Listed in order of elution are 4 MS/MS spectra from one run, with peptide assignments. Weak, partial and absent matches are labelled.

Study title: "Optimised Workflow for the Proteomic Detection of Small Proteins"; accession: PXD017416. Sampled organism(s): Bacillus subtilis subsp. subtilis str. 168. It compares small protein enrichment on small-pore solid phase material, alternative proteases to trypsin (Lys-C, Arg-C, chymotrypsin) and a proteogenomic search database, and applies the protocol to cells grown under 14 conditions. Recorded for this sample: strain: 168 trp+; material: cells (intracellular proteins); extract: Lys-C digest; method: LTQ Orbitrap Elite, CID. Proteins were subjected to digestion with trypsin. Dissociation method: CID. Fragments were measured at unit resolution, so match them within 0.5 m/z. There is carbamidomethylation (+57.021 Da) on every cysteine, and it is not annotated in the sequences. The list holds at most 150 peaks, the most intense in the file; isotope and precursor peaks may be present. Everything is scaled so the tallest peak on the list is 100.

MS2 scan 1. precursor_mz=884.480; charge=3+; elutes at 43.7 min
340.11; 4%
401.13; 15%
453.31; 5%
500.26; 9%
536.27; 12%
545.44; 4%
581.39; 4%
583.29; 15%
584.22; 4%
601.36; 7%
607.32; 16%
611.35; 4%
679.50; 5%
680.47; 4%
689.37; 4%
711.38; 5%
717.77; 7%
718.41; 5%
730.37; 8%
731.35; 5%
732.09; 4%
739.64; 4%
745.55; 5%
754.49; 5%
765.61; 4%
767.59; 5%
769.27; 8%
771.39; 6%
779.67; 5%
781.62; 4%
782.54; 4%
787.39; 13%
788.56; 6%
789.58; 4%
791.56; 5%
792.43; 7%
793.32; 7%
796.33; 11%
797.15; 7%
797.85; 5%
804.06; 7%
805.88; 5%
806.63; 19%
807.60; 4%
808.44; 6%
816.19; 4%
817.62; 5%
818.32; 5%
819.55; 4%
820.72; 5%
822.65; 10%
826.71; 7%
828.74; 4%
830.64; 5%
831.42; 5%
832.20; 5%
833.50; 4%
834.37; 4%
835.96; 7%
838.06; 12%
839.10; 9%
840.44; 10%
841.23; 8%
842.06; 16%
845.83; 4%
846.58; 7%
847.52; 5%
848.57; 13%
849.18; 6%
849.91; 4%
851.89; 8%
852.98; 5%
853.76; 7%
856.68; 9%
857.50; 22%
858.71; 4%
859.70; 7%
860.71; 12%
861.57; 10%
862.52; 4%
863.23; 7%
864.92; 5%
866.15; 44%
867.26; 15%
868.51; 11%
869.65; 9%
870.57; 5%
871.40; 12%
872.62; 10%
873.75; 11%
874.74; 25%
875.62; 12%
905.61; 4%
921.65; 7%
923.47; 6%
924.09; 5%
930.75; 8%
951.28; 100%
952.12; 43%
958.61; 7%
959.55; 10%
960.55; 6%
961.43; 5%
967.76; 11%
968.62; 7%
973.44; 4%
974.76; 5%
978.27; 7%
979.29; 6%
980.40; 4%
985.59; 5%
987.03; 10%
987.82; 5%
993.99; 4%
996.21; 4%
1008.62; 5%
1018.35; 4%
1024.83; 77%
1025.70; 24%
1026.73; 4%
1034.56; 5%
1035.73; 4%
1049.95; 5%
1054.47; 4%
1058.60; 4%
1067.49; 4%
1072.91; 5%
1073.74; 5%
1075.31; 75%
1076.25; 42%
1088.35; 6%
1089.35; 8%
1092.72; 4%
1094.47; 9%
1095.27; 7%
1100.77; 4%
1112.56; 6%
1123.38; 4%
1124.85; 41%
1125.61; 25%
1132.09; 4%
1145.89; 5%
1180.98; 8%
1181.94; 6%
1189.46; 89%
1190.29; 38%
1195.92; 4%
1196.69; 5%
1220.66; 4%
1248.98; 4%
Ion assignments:
806.63: y7
1008.62: y9 +SN(+0.98)
583.29: y17^3+
987.03: y19^2+ +LI
792.43: b7
822.65: b16^2+
866.15: b17^2+ +S
807.60: y7 isotope
Rank 1: IEEGHLLIGLSSSGLHSN(+0.98)GFSLVRK, probability 0.95

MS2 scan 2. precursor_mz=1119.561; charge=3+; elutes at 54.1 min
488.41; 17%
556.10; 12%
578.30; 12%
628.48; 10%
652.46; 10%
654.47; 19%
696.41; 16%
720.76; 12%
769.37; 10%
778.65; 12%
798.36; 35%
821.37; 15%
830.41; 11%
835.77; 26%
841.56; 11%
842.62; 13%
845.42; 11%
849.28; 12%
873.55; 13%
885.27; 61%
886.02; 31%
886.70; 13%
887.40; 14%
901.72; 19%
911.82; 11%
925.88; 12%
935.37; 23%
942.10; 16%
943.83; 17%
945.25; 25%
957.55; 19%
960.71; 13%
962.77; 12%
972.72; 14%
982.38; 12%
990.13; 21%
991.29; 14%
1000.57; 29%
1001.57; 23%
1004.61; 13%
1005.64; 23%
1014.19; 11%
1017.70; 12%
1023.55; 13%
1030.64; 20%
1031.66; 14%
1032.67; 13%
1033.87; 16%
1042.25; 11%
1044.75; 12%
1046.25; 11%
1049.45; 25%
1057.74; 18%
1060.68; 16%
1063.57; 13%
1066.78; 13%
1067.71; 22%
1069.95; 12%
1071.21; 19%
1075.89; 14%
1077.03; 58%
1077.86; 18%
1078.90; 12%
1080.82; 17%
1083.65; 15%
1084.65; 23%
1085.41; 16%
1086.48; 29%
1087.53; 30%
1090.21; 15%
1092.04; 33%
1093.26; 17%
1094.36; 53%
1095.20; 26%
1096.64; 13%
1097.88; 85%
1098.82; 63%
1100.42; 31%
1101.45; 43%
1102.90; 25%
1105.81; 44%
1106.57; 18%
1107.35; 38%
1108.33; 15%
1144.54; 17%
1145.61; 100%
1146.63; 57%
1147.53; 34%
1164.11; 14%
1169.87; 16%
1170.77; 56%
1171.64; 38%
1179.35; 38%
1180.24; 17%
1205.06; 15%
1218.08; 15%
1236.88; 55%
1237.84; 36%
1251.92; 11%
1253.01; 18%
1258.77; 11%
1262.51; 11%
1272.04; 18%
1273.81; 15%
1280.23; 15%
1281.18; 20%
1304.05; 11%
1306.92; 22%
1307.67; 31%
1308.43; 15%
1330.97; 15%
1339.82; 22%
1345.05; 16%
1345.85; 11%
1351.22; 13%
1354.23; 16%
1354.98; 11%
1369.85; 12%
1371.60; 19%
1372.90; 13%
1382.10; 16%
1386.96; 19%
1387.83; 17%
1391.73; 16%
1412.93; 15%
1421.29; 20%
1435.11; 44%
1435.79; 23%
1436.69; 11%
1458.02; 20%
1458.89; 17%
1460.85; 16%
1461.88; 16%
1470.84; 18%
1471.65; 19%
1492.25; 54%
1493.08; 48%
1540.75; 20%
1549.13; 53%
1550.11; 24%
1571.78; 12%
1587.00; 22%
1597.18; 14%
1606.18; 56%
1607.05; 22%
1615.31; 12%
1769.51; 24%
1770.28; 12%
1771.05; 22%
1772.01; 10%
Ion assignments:
488.41: y4
798.36: y6 +FY
885.27: y7 +S
1000.57: y8 +N(+0.98)
1170.77: y10 +GI
1307.67: y11 +H
1470.84: y12 +Y
1164.11: y20^2+
1030.64: b8
1145.61: b9 +D
1273.81: b10 +Q
1094.36: b18^2+
1179.35: b20^2+ +GI
1236.88: b21^2+ +N(+0.98)
1280.23: b22^2+ +S
1435.11: b24^2+ +FY
1492.25: b25^2+ +N
1549.13: b26^2+ +L
1606.18: b27^2+ +N
1001.57: y8 isotope
1031.66: b8 isotope
1146.63: b9 isotope
1171.64: y10 isotope
1471.65: y12 isotope
Rank 1: YNQLLRIEDQLAETAQYHGIN(+0.98)SFYNLNK, probability 0.98

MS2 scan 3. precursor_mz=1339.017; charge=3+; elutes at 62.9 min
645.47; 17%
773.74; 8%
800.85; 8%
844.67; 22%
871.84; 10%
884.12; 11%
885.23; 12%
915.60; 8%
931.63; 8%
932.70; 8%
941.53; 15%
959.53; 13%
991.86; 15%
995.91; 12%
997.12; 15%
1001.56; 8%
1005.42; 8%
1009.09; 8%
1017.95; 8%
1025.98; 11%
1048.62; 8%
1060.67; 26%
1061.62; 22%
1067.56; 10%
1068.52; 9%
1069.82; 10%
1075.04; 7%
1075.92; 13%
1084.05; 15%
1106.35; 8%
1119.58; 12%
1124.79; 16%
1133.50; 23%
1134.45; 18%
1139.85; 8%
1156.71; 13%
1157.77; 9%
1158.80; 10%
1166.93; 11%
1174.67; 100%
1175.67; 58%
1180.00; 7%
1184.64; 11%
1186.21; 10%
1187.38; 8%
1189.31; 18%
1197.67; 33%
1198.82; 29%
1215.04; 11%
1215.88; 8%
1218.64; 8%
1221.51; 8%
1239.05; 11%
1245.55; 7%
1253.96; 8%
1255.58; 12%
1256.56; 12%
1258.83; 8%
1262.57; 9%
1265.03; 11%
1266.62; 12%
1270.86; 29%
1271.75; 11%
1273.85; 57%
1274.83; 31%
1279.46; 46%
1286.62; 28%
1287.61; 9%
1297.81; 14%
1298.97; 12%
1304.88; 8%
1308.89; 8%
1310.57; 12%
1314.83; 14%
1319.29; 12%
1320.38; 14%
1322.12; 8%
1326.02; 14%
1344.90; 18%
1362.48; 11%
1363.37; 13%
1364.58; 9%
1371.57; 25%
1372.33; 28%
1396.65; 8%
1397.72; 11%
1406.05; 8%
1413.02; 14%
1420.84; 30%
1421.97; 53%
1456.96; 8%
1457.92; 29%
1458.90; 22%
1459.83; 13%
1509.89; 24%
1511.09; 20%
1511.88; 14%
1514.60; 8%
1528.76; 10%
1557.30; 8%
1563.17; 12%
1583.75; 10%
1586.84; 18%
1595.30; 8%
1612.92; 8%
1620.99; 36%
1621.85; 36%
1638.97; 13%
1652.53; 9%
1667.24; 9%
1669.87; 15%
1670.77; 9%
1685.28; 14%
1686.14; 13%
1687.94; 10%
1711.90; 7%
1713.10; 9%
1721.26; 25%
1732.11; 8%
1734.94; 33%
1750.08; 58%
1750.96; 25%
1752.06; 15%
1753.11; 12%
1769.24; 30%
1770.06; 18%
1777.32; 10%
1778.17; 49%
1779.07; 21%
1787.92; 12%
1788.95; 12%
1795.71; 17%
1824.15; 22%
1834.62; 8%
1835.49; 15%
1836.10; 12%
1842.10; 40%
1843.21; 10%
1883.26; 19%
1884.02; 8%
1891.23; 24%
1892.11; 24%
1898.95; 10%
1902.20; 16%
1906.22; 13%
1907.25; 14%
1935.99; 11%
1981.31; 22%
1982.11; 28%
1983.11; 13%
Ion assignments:
645.47: y6
844.67: y8 +AQ
959.53: y9 +D
1060.67: y10 +T
1174.67: y11 +N
1273.85: y12 +V
1344.90: y13 +A
1457.92: y14 +I
1620.99: y15 +Y
1750.08: y16 +E
1906.22: y18 +GV
1253.96: y23^2+
1795.71: y34^2+
1197.67: y34^3+
1824.15: y35^2+ +G
1902.20: y37^2+ +GV
1509.89: b16
1638.97: b17 +E
1084.05: b22^2+
1279.46: b25^2+ +VEY
1778.17: b35^2+
1156.71: y11-H2O
1732.11: y16-H2O
1734.94: b18-H2O
1075.04: b22-H2O^2+
1612.92: b32-H2O^2+
941.53: b19^2+ or y9-H2O
1189.31: y22^2+ or b24-H2O^2+
1061.62: y10 isotope
1157.77: y11-H2O isotope
1175.67: y11 isotope
1274.83: y12 isotope
1458.90: y14 isotope
1750.96: y16 isotope
1907.25: y18 isotope
Rank 1: VIGVGGGGNNAVNRMIENEVQ(+0.98)GVEYIAVNTDAQALNLSK, probability 0.30; else VIGVGGGGNNAVNR(+0.98)MIENEVQGVEYIAVNTDAQALNLSK, probability 0.20; else VIGVGGGGNNAVNRMIEN(+0.98)EVQGVEYIAVNTDAQALNLSK, probability 0.10; else VIGVGGGGN(+0.98)NAVNRMIENEVQGVEYIAVNTDAQALNLSK, probability 0.10

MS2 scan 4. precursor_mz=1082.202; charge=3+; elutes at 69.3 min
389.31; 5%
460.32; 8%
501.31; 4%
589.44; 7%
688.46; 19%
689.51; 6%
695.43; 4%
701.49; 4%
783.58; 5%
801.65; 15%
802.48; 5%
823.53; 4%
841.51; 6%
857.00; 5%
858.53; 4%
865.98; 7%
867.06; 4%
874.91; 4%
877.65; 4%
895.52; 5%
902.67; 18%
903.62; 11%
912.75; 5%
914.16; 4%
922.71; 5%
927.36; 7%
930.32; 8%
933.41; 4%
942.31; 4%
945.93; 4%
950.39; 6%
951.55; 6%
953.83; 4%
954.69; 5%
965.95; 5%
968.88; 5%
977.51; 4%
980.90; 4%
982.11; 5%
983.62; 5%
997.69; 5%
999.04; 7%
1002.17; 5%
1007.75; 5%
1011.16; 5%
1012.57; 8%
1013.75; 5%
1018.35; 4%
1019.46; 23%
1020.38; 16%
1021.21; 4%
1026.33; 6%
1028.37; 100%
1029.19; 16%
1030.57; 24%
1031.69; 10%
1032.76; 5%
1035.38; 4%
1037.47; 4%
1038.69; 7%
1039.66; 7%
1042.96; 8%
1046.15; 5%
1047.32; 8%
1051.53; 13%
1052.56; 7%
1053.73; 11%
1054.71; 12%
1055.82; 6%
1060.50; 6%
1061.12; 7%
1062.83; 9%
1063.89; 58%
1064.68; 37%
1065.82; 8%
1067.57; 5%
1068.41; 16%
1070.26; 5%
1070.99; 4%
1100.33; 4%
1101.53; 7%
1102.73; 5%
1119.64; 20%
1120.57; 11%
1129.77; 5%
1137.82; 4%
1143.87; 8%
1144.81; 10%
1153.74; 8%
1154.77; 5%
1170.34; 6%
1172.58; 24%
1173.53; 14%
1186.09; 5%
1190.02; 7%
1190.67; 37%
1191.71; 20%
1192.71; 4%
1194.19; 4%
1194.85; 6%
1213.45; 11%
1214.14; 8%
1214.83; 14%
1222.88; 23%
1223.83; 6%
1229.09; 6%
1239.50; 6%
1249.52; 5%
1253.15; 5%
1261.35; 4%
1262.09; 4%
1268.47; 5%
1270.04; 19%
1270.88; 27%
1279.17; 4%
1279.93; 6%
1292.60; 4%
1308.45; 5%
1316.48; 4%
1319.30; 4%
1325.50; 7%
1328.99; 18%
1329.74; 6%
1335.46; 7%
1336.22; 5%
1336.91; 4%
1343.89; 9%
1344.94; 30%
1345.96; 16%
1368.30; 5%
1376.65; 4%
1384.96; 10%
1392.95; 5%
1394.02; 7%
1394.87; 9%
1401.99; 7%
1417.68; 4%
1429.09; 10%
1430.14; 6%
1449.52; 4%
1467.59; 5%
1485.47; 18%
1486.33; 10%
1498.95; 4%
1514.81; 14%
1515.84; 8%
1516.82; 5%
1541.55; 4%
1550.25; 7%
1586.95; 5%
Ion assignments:
389.31: y3 +IEK
460.32: y4 +A
589.44: y5 +E
688.46: y6 +V
801.65: y7 +I
902.67: y8 +T
1030.57: y9 +Q
1143.87: y10 +L
1214.83: y11 +A
1343.89: y12 +E
1586.95: y14 +NE
1028.37: y19^2+
1063.89: y20^2+ +A
1194.19: y23^2+ +GGF
1344.94: y26^2+ +GDE
858.53: b9
1119.64: b12 +GGF
1190.67: b13 +A
1514.81: b16 +PNL
1051.53: b22^2+
1222.88: b25^2+ +LQT
1328.99: b27^2+ +IV
1429.09: b29^2+ +EA
1485.47: b30^2+ +I
783.58: y7-H2O
1054.71: y20-H2O^2+
841.51: b9-NH3
689.51: y6 isotope
802.48: y7 isotope
903.62: y8 isotope
1031.69: y9 isotope
1120.57: b12 isotope
1191.71: b13 isotope
1515.84: b16 isotope
Rank 1: GLN(+0.98)TAVGDEGGFAPNLGSNEEALQTIVEAIEK, probability 0.65